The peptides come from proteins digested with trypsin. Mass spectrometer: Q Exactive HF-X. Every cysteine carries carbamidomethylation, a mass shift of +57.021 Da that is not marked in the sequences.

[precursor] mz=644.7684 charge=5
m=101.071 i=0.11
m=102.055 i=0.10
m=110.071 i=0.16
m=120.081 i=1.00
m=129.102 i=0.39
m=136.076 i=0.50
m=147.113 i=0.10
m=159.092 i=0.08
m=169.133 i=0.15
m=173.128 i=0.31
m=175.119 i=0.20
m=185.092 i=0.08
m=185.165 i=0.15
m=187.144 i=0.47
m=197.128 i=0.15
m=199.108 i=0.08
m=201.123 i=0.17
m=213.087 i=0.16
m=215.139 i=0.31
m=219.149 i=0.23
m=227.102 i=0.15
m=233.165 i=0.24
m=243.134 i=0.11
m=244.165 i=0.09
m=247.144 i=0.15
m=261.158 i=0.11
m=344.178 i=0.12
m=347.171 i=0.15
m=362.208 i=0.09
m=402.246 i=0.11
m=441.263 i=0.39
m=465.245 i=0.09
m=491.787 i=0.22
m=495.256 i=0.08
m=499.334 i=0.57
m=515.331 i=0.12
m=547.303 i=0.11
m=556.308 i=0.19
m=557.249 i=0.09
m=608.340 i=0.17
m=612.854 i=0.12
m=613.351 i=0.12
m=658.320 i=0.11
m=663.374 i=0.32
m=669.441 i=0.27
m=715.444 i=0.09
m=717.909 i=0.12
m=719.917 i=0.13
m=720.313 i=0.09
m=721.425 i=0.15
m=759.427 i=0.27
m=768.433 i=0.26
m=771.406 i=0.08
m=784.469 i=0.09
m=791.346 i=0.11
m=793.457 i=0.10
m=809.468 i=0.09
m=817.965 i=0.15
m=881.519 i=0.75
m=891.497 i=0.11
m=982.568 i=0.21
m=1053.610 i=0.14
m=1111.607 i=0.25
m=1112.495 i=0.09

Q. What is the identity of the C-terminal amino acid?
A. It is arginine (R).

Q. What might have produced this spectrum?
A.
1. VFTVDHKLLPVGQTVFITIETPDGIPVKR (confident)

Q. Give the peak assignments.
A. 175.119 (y1), 499.334 (y4), 669.441 (y6), 784.469 (y7), 881.519 (y8), 441.263 (y8²⁺), 982.568 (y9), 491.787 (y9²⁺), 1111.607 (y10), 556.308 (y10²⁺), 612.854 (y11²⁺), 663.374 (y12²⁺), 719.917 (y13²⁺), 793.457 (y14²⁺), 247.144 (b2), 1053.610 (b9), 717.909 (b13²⁺), 768.433 (b14²⁺), 817.965 (b15²⁺), 891.497 (b16²⁺), 547.303 (y10-H2O²⁺), 759.427 (b14-H2O²⁺), 219.149 (a2), 169.133 (PV-CO internal), 173.128 (TV-CO internal), 185.092 (PD-CO internal), 187.144 (IT-CO internal), 197.128 (PV internal), 199.108 (TP internal), 201.123 (TV internal), 213.087 (PD internal), 215.139 (IT internal), 233.165 (FI-CO internal), 243.134 (IE internal), 261.158 (FI internal), 362.208 (FIT internal), 101.071 (imm Q), 102.055 (imm E), 110.071 (imm H), 120.081 (imm F), 613.351 (y11²⁺ M+1)

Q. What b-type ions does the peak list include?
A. b2, b9, b13, b14, b15 and b16.

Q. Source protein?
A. Complement C3 (C3, Q2UVX4, Bos taurus), residues 148 to 176.

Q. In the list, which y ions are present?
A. y1, y4, y6, y7, y8, y9, y10, y11, y12, y13 and y14.